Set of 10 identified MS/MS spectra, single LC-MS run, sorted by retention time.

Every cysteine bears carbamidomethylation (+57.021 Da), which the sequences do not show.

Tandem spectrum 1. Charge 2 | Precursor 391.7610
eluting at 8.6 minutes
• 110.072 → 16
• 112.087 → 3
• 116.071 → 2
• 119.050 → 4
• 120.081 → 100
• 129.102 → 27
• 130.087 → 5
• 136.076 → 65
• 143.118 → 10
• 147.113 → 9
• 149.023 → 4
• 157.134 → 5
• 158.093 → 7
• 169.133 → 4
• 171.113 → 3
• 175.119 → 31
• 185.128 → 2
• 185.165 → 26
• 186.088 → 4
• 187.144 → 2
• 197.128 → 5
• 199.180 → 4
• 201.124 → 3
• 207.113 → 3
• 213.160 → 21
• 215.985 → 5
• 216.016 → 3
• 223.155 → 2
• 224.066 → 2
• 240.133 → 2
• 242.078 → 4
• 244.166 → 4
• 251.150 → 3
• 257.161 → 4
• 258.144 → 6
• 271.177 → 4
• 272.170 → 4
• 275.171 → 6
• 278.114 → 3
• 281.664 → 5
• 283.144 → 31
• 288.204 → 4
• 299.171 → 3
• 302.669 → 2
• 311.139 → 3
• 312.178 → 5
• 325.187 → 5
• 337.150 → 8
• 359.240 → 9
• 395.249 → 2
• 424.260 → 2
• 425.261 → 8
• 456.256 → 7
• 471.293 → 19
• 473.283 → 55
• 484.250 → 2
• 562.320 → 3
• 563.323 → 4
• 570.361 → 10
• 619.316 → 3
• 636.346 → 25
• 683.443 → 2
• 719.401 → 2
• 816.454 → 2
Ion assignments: 147.11 = y1 +K, 275.17 = y2 +Q, 471.29 = y4 +PV, 570.36 = y5 +V, 683.44 = y6 +L, 213.16 = b2 +VL, 129.10 = y1-H2O, 130.09 = y1-NH3, 257.16 = y2-H2O, 258.14 = y2-NH3, 185.17 = a2
Ranking:
* VLVPVQK: 0.99
Formula: C37H67N9O9 | Calculated mass: 781.5062 Da | Share of listed intensity explained: 21% | Source protein: K Homology domain-containing protein (LOC100838942, I1IGS9) | Species: Brachypodium distachyon

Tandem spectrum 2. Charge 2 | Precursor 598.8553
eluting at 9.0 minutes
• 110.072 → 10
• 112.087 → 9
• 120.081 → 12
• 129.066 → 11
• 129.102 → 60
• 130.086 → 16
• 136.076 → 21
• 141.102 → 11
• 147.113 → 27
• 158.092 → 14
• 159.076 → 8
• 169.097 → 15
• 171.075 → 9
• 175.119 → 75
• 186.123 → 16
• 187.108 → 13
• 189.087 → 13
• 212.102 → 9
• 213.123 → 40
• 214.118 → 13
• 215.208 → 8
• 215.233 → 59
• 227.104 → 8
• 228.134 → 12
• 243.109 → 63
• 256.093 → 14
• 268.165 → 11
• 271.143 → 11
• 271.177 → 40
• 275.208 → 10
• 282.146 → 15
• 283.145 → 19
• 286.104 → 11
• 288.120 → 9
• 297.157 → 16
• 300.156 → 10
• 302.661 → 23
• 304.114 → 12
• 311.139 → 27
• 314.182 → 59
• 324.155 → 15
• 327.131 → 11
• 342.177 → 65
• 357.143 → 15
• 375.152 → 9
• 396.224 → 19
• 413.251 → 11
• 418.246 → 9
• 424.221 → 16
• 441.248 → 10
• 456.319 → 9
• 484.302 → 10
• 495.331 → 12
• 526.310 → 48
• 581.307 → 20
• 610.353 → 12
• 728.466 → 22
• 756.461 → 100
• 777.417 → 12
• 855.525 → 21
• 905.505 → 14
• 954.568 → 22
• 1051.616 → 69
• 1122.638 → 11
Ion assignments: 147.11 = y1 +K, 756.46 = y7, 855.53 = y8 +V, 129.07 = b2 +AG, 243.11 = b3 +N, 342.18 = b4 +V, 441.25 = b5 +V, 129.10 = y1-H2O, 130.09 = y1-NH3, 1051.62 = y10-NH3, 526.31 = y10-NH3(2+), 424.22 = b5-NH3, 314.18 = a4, 413.25 = a5, 268.17 = int PGI, 495.33 = int PGIKV, 610.35 = int PGIKVD
Ranking:
* AGNVVPGIKVDK: 0.90
Formula: C53H93N15O16 | Calculated mass: 1195.6925 Da | Share of listed intensity explained: 44% | Source protein: Fructose-bisphosphate aldolase (LOC100832935, I1GXE4) | Species: Brachypodium distachyon

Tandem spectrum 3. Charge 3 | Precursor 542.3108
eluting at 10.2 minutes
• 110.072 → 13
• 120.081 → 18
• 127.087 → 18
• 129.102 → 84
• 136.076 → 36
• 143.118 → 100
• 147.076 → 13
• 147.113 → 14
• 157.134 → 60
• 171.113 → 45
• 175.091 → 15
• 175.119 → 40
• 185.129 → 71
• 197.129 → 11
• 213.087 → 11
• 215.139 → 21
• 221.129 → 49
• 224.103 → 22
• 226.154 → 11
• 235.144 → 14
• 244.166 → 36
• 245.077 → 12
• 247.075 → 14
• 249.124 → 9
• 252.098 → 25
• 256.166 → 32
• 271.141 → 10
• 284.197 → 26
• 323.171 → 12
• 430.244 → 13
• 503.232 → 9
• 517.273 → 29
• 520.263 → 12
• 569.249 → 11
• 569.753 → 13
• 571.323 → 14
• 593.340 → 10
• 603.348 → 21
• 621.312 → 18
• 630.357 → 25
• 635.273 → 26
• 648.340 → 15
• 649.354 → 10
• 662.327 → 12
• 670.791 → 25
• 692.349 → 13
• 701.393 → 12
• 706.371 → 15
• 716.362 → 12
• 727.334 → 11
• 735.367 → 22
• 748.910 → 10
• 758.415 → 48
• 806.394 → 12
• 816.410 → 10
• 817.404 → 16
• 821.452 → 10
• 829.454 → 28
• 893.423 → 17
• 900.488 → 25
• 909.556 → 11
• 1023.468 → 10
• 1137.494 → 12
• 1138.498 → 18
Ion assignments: 147.11 = y1 +K, 244.17 = y2 +P, 571.32 = y6, 909.56 = y9 +PLK, 593.34 = y11(2+) +FE, 748.91 = y14(2+) +PDV, 226.15 = b2 +KP, 716.36 = b6, 129.10 = y1-H2O, 323.17 = b3-H2O, 120.08 = immonium F
Ranking:
* KPDVFEPLKAGQAPK: 0.90
Formula: C75H121N19O21 | Calculated mass: 1623.8984 Da | Share of listed intensity explained: 16% | Source protein: Carbonic anhydrase (LOC100834303, A0A0Q3GCH7) | Species: Brachypodium distachyon

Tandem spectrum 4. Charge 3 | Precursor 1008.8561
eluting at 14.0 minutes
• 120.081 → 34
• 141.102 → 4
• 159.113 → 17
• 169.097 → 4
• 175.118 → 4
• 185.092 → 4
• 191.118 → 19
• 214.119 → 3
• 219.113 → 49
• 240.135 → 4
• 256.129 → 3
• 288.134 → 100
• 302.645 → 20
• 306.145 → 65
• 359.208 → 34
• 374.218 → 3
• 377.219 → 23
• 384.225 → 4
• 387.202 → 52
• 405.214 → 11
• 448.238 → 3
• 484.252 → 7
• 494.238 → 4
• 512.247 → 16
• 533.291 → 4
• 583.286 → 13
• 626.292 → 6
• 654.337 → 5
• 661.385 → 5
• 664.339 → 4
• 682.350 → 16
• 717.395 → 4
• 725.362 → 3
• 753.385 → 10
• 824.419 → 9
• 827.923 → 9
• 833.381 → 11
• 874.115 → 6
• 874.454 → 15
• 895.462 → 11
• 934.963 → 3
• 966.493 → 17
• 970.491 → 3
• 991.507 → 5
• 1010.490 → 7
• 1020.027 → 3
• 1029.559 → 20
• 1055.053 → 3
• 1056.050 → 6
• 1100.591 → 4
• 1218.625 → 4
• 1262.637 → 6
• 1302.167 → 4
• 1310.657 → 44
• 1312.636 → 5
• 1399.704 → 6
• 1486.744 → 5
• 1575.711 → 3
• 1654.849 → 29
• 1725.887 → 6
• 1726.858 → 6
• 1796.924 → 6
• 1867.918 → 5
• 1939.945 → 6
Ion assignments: 533.29 = y4, 661.39 = y5 +K, 1029.56 = y9, 1100.59 = y10 +A, 1399.70 = y15, 1486.74 = y16 +S, 1654.85 = y18 +PA, 827.92 = y18(2+), 1725.89 = y19 +A, 1867.92 = y21 +AA, 1055.05 = y24(2+) +AVA, 1218.63 = y29(2+), 219.11 = b2 +FA, 306.15 = b3 +S, 405.21 = b4 +V, 1796.92 = b23, 1310.66 = b32(2+), 288.13 = b3-H2O, 387.20 = b4-H2O, 484.25 = b5-H2O, 1302.17 = b32-NH3(2+), 191.12 = a2, 377.22 = a4, 141.10 = int AP-CO, 169.10 = int AP, 185.09 = int PS, 214.12 = int GGV, 240.14 = int AAP, 256.13 = int PAS, 120.08 = immonium F
Ranking:
* FASVPSGGGGVAVAAAAPASGGGGAAPAAEKKEEK: 0.90
Formula: C130H210N38O45 | Calculated mass: 3023.5312 Da | Share of listed intensity explained: 65% | Source protein: 60S acidic ribosomal protein P2A (LOC104581254, I1IXG5) | Species: Brachypodium distachyon

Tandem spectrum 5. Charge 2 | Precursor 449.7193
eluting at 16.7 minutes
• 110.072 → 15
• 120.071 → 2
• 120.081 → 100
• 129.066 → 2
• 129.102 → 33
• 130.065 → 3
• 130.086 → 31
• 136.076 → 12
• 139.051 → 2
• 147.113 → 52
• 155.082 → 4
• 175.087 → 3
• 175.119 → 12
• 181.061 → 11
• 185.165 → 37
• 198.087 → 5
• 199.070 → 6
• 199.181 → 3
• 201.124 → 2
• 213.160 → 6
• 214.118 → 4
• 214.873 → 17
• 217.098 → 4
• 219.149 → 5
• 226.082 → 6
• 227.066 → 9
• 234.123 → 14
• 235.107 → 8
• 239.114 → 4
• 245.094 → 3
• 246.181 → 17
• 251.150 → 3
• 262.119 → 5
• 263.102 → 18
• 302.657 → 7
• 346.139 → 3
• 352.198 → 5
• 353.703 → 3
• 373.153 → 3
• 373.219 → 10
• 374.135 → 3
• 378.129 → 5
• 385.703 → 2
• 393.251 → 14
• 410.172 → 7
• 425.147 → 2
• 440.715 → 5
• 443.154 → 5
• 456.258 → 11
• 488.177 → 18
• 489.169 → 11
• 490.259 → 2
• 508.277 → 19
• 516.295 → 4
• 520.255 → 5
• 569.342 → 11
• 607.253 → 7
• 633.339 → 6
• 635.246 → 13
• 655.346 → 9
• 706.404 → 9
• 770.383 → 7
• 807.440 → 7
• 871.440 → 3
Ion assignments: 147.11 = y1 +K, 246.18 = y2 +V, 393.25 = y3 +F, 508.28 = y4 +D, 655.35 = y5 +F, 129.10 = y1-H2O, 130.09 = y1-NH3, 226.08 = b2-H2O, 227.07 = b2-NH3, 373.15 = b3-H2O, 374.14 = b3-NH3, 488.18 = b4-H2O, 635.25 = b5-H2O, 440.72 = parent-H2O(2+), 235.11 = int DF-CO, 263.10 = int DF, 378.13 = int DFD, 410.17 = int FDF, 120.08 = immonium F
Ranking:
* QDFDFVK: 0.99
Formula: C42H59N9O13 | Calculated mass: 897.4232 Da | Share of listed intensity explained: 55% | Source protein: NAD-dependent epimerase/dehydratase domain-containing protein (LOC100821428, I1IIN2) | Species: Brachypodium distachyon

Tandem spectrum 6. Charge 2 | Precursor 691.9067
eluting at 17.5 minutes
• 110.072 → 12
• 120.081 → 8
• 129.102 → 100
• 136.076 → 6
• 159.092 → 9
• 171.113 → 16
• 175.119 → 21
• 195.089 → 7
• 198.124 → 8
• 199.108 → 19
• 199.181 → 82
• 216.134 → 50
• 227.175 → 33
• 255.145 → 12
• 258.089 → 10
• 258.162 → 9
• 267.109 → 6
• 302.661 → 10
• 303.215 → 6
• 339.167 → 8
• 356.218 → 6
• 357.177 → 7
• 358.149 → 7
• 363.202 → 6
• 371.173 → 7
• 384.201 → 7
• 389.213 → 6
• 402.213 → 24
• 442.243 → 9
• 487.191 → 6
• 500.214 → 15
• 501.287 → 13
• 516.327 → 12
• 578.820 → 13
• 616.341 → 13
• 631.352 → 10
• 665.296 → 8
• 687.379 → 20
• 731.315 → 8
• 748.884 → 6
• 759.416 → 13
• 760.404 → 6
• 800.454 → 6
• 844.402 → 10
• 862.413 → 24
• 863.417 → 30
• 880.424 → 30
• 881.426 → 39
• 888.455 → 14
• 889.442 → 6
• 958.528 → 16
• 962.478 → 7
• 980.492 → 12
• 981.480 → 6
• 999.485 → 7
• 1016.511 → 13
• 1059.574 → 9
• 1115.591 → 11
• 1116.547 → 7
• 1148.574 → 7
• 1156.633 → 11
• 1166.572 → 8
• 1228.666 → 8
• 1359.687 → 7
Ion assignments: 389.21 = y3 +NQK, 616.34 = y6 +GGI, 687.38 = y7 +A, 958.53 = y10 +GTI, 1059.57 = y11 +T, 1156.63 = y12 +P, 578.82 = y12(2+), 227.18 = b2 +IL, 129.10 = y1-H2O, 199.18 = a2, 357.18 = int PTGT
Ranking:
* ILPTGTIAGGINQK: 0.99
Formula: C61H107N17O19 | Calculated mass: 1381.7929 Da | Share of listed intensity explained: 33% | Source protein: Beta-glucosidase (LOC100822045, I1I8G4) | Species: Brachypodium distachyon
Further peaks fit a co-eluting peptide: LLEYGHMLVQEQDNVKR (3+, m/z 691.36): 175.12 = y1, 303.22 = y2, 356.22 = b3, 516.33 = y4, 631.35 = y5, 759.42 = y6, 844.40 = b7, 888.46 = y7, 1016.51 = y8, 1228.67 = y10

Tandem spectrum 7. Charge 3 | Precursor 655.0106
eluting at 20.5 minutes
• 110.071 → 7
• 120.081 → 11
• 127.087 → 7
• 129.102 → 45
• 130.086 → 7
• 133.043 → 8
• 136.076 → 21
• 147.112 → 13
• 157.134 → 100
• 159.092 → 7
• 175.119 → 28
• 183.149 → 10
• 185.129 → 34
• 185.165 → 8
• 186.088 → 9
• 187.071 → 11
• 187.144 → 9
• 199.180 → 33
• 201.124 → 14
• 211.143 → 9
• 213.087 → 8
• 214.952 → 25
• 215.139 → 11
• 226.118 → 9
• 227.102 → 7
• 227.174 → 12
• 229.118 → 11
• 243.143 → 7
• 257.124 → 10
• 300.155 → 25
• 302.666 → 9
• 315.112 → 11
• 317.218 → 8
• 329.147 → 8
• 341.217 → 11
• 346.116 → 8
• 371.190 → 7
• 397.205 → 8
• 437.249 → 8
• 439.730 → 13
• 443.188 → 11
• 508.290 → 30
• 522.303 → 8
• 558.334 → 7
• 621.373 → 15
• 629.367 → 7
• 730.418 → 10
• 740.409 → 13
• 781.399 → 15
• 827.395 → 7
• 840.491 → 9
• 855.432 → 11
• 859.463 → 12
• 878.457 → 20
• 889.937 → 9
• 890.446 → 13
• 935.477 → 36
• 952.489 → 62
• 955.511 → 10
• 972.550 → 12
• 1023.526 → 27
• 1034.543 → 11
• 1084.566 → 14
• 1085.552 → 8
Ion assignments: 175.12 = y1 +R, 522.30 = y4 +YAL, 740.41 = y6 +AF, 855.43 = y7 +D, 952.49 = y8 +P, 1023.53 = y9 +A, 889.94 = y17(2+), 185.13 = b2 +AI, 300.16 = b3 +D, 371.19 = b4 +A, 157.13 = a2, 257.12 = int AAN, 120.08 = immonium F, 136.08 = immonium Y, 890.45 = y17(2+) M+1
Ranking:
* AIDAANAANKAPDAFYALR: 0.99
Formula: C87H135N25O27 | Calculated mass: 1961.9959 Da | Share of listed intensity explained: 38% | Source protein: Alanine aminotransferase 2 (LOC100825019, I1I3L2) | Species: Brachypodium distachyon

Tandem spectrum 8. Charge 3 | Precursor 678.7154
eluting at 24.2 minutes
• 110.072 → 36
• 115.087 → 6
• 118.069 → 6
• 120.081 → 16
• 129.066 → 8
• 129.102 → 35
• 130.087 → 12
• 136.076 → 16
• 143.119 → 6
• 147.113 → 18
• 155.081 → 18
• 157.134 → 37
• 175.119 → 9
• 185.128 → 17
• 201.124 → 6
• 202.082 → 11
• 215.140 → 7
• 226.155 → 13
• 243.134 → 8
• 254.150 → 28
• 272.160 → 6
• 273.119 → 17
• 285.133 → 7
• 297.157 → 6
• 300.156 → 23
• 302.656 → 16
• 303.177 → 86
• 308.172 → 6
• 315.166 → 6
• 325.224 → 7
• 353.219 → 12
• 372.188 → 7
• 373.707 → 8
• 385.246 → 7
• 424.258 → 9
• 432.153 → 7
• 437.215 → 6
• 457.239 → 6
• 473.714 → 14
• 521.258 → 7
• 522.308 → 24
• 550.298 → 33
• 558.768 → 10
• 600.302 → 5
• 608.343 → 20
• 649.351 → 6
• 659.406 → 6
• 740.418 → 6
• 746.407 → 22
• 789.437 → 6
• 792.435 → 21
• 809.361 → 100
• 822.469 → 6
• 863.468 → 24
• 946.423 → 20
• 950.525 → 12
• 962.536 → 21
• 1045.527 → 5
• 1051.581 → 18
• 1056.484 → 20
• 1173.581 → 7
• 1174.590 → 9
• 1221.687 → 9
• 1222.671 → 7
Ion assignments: 147.11 = y1 +K, 659.41 = y6, 822.47 = y7 +Y, 950.53 = y9 +GA, 1051.58 = y10 +T, 1221.69 = y12 +GI, 789.44 = y16(2+), 185.13 = b2 +AL, 272.16 = b3 +S, 457.24 = b5 +NA, 129.10 = y1-H2O, 130.09 = y1-NH3, 254.15 = b3-H2O, 157.13 = a2, 136.08 = immonium Y
Ranking:
* ALSNAVGSLGITGAYAEALKK: 0.90
Formula: C90H152N24O29 | Calculated mass: 2033.1157 Da | Share of listed intensity explained: 23% | Source protein: Alpha-1,4 glucan phosphorylase (LOC100827967, I1HTF8) | Species: Brachypodium distachyon

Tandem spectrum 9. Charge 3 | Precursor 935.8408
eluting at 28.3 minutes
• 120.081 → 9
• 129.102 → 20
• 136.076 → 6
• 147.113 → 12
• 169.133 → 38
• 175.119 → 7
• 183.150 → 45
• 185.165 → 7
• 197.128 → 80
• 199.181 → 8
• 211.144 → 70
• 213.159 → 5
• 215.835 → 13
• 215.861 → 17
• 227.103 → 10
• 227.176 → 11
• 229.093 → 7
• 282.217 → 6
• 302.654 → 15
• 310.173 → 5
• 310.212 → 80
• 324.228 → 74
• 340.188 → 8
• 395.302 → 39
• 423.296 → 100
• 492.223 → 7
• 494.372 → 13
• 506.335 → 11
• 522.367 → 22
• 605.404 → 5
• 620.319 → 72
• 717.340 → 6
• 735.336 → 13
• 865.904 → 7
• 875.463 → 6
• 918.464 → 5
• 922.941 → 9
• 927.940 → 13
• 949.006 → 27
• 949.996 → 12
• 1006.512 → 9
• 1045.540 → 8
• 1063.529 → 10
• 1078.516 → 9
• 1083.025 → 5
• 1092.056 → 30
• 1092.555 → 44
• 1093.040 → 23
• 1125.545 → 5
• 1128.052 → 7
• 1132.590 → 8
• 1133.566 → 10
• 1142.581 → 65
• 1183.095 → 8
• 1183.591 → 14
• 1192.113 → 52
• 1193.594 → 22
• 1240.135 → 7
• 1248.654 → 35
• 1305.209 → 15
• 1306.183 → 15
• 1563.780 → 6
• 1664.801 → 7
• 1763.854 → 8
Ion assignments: 147.11 = y1 +K, 620.32 = y5, 735.34 = y6 +D, 875.46 = y15(2+), 949.01 = y16(2+) +F, 1006.51 = y17(2+) +D, 1063.53 = y18(2+) +N, 1092.06 = y19(2+) +G, 1142.58 = y20(2+) +T, 1192.11 = y21(2+) +V, 1248.65 = y22(2+) +I, 1305.21 = y23(2+) +I, 197.13 = b2 +VP, 310.21 = b3 +I, 423.30 = b4 +I, 522.37 = b5 +V, 129.10 = y1-H2O, 717.34 = y6-H2O, 1083.03 = y19-H2O(2+), 1133.57 = y20-H2O(2+), 1183.10 = y21-H2O(2+), 1183.59 = y21-NH3(2+), 1240.14 = y22-NH3(2+), 605.40 = b6-H2O, 169.13 = a2, 282.22 = a3, 395.30 = a4, 494.37 = a5, 183.15 = int PI-CO, 185.17 = int IV-CO, 199.18 = int II-CO, 211.14 = int PI, 213.16 = int IV, 227.18 = int II, 324.23 = int PII, 120.08 = immonium F, 136.08 = immonium Y, 1092.56 = y19(2+) M+1
Ranking:
* VPIIVTGNDFSTLYAPLIRDGRMEK: 0.99
Formula: C126H205N33O37S | Calculated mass: 2804.4895 Da | Share of listed intensity explained: 80%

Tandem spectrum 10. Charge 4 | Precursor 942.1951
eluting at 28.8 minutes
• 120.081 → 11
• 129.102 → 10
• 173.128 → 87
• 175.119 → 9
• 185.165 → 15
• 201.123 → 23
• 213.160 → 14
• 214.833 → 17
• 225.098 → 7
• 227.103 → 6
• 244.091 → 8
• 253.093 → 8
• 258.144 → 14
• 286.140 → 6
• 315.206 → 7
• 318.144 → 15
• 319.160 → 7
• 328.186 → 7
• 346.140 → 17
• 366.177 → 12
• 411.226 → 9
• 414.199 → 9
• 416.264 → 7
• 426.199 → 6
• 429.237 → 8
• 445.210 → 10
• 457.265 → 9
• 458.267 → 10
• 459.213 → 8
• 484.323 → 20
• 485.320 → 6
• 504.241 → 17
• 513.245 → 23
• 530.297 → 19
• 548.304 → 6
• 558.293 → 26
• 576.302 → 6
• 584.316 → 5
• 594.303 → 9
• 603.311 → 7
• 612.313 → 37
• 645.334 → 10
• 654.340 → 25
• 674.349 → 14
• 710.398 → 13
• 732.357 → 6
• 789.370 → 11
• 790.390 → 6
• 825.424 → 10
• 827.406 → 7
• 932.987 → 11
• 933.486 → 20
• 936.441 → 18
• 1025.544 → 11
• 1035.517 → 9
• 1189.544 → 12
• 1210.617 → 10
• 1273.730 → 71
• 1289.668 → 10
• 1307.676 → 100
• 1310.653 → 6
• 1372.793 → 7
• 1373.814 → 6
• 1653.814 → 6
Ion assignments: 319.16 = y3 +GDK, 504.24 = y5 +GQ, 603.31 = y6 +V, 674.35 = y7 +A, 789.37 = y8 +D, 936.44 = y9 +F, 1035.52 = y10 +V, 201.12 = b2 +SL, 258.14 = b3 +G, 129.10 = y1-H2O, 426.20 = b5-H2O, 173.13 = a2, 244.09 = int GAD, 286.14 = int ADV, 732.36 = int PEKYDV, 120.08 = immonium F
Ranking:
* SLGADVAIDYTKENFEDMPEKYDVVFDAVGQGDK: 0.90
Formula: C166H249N39O59S | Calculated mass: 3764.7404 Da | Share of listed intensity explained: 27% | Source protein: Enoyl reductase (ER) domain-containing protein (LOC100825430, I1I6Q9) | Species: Brachypodium distachyon
Further peaks fit a co-eluting peptide: IVDTFPGQSIDFFGALR (2+, m/z 941.99): 175.12 = y1, 213.16 = b2, 328.19 = b3, 416.26 = y4, 429.24 = b4, 576.30 = b5, 710.40 = y6, 825.42 = y7, 1025.54 = y9, 1210.62 = y11, 1307.68 = y12

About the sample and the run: The biological source of the sample is Brachypodium distachyon. Sample conditions: material: leaf; health: healthy; extract: co-immunoprecipitation eluate, in-gel trypsin digest. Digestion of the proteins employed trypsin. Fragmentation by HCD; spectra measured on Q Exactive HF.